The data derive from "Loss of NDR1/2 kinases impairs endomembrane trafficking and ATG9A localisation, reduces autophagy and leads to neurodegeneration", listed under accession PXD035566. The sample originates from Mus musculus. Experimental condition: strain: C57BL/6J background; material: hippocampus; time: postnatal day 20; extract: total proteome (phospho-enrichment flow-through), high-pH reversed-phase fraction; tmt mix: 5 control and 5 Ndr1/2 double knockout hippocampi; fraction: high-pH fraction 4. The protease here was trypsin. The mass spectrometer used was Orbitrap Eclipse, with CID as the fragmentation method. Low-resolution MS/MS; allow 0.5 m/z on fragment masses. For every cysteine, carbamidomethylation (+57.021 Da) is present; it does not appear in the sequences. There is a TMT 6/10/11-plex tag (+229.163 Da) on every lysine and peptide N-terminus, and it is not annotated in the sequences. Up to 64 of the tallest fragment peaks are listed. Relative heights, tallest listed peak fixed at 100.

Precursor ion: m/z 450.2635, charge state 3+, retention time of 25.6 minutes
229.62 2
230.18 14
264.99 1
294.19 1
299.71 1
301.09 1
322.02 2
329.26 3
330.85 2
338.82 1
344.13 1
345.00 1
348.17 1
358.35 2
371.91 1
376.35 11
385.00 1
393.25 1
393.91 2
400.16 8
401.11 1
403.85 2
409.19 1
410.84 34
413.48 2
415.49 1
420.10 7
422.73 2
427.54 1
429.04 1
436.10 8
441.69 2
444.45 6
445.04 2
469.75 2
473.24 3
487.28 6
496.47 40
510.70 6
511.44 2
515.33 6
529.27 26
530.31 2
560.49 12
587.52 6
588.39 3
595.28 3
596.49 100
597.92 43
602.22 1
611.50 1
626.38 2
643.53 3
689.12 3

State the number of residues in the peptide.
Length: 7 residues.

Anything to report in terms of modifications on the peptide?
None to report.

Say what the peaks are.
m/z 376.35: y1 +K
m/z 410.84: y4^2 +CQR
m/z 510.70: y6^2 +AE
m/z 329.26: b1 +V
m/z 529.27: b3 +AE
m/z 487.28: b6^2 +CQR
m/z 515.33: y2-NH3
m/z 530.31: b3 M+1

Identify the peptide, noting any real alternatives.
* VAECQRK - 0.99

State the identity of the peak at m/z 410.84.
At m/z 410.84 the ion is y4^2, which denotes the last 4 residues (CQRK), charge 2+.

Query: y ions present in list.
y1, y4 and y6.

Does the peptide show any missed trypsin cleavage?
Count: 1. Location: after R6.

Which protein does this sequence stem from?
Hsp90 co-chaperone Cdc37 (Cdc37, Q61081), residues 61 to 67.